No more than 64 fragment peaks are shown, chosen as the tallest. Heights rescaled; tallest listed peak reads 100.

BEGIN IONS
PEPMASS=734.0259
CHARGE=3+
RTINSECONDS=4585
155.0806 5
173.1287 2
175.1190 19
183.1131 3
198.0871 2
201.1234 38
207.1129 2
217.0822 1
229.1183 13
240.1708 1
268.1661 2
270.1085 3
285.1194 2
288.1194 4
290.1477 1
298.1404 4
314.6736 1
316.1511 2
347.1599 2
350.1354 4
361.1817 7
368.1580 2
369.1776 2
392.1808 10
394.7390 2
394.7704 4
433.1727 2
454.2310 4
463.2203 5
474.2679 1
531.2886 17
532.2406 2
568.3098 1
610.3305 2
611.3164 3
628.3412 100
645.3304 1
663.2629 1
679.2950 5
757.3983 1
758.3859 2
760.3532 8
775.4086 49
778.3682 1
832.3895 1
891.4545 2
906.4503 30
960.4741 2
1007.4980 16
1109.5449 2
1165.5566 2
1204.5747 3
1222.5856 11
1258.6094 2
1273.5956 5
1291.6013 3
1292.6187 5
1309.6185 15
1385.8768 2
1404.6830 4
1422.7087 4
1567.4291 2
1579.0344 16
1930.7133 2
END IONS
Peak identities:
internal PG 155.0806
y1 175.1190
a2 201.1234
internal N[Deamidated]T 217.0822
b2 229.1183
internal PGI 268.1661
internal AN[Deamidated]T-H2O 270.1085
internal AN[Deamidated]T 288.1194
y2 290.1477
internal N[Deamidated]TV-H2O 298.1404
y6++ 314.6736
internal N[Deamidated]TV 316.1511
internal YAN[Deamidated] 350.1354
y3 361.1817
b3 392.1808
internal PGIAD 454.2310
b4 463.2203
y4 474.2679
y5 531.2886
y6-H2O 610.3305
y6-NH3 611.3164
y6 628.3412
b6 679.2950
y7-H2O 757.3983
y7-NH3 758.3859
b7-H2O 760.3532
y7 775.4086
b7 778.3682
b8 891.4545
y8 906.4503
b9-H2O 960.4741
y9 1007.4980
y11 1165.5566
y12-H2O 1204.5747
y12 1222.5856
y13-H2O 1291.6013
y13 1309.6185
y14-H2O 1404.6830
y14 1422.7087
Likeliest peptide: DLYAN[Deamidated]TVLSGGTTMFPGIADR, 98%
PTMs: deamidation on N5; Molecular formula: C96H150N24O33S; Calculated monoisotopic mass: 2199.0518 Da; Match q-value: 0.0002; Protein: Actin-2 (P53471); Position in protein: 293-313; Organism: Schistosoma mansoni; Neutral mass: 2199.056 Da; Order taken from the database: D1-L2, N5-T6, G11-T12

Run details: The sample was obtained from Schistosoma mansoni. Conditions of this sample: material: esophageal fragment; time: adult, 45 days after mouse infection. The protease used was trypsin.